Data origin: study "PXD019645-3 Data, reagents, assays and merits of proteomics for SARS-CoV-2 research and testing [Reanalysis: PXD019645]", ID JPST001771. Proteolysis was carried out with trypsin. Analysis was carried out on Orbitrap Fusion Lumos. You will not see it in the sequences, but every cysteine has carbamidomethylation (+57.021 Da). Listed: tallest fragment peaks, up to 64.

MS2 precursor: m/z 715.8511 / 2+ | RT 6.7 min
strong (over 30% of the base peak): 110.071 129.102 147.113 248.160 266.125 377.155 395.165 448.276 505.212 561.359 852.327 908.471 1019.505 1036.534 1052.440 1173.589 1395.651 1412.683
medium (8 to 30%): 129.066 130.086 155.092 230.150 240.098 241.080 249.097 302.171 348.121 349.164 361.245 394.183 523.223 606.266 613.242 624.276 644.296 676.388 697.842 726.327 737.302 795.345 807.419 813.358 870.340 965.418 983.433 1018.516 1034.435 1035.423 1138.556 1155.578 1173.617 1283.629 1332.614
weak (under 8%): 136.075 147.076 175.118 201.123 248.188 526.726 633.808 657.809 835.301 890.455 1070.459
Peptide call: EQHQTMDISLTK
Confidence: 0.99
Lower-ranked matches: none
Mods: none
Share of listed intensity explained: 75%
Bonds covered: 10 of 11
Order taken from the database: E1-Q2
Labelled peaks:
147.113 y(1)
248.160 y(2)
361.245 y(3)
448.276 y(4)
561.359 y(5)
676.388 y(6)
807.419 y(7)
908.471 y(8)
1036.534 y(9)
1173.589 y(10)
395.165 b(3)
523.223 b(4)
624.276 b(5)
870.340 b(7)
983.433 b(8)
1070.459 b(9)
129.102 y(1)-H2O
130.086 y(1)-NH3
230.150 y(2)-H2O
890.455 y(8)-H2O
1018.516 y(9)-H2O
1019.505 y(9)-NH3
1155.578 y(10)-H2O
1283.629 y(11)-H2O
240.098 b(2)-H2O
241.080 b(2)-NH3
377.155 b(3)-H2O
505.212 b(4)-H2O
606.266 b(5)-H2O
737.302 b(6)-H2O
852.327 b(7)-H2O
965.418 b(8)-H2O
1052.440 b(9)-H2O
526.726 b(9)-H2O^2
201.123 internal IS
266.125 internal QH
302.171 internal SLT
348.121 internal TMD
394.183 internal QHQ
110.071 immonium H